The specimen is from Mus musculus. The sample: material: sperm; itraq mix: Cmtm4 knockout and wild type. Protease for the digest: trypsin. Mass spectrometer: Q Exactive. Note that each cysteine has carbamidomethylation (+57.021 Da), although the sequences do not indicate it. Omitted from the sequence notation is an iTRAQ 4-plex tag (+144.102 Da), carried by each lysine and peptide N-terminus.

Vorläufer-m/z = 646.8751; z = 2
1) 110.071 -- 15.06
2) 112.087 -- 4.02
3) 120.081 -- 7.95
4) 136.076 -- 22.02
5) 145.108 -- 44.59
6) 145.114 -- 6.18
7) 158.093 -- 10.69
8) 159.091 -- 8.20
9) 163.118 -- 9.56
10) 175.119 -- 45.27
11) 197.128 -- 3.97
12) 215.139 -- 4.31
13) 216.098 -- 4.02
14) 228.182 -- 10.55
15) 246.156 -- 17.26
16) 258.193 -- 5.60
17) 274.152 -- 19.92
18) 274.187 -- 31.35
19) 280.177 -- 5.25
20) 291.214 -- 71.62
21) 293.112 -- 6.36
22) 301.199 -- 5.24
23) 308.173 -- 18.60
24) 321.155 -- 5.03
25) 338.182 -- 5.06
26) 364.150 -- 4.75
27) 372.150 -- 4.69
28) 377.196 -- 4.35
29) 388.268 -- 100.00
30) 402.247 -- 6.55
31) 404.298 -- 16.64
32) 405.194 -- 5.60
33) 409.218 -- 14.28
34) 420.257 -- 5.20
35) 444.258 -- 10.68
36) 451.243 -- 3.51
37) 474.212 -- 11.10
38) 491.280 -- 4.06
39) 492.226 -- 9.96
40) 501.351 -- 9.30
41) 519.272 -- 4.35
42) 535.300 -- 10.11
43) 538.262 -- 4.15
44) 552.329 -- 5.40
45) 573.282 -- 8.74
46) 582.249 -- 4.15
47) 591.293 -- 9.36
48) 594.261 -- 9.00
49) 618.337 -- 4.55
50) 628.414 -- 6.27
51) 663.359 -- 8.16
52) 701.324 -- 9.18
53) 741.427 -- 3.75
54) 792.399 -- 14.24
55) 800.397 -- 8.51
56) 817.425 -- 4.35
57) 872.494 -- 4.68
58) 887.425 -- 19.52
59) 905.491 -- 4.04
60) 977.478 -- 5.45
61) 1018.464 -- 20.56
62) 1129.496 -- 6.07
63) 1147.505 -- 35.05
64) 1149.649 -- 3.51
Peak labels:
- 291.21: y1
- 388.27: y2
- 501.35: y3
- 872.49: y6
- 308.17: b1
- 535.30: b3
- 663.36: b4
- 792.40: b5
- 905.49: b6
- 274.19: y1-17
- 741.43: y5-17
- 280.18: a1
- 372.15: int(NQE)
- 136.08: Y immonium
- 145.11: cleaved tag
Match: YLNQELPK (prob. 99%)
Mods: only the fixed ones | Chemical formula: C54[13C]6H97N13[15N]2O16 | Theoretical neutral mass: 1291.7380 Da | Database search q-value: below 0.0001 | Organism: Mus musculus | Measured neutral mass: 1291.736 Da | Order not fixed by the main ion series: none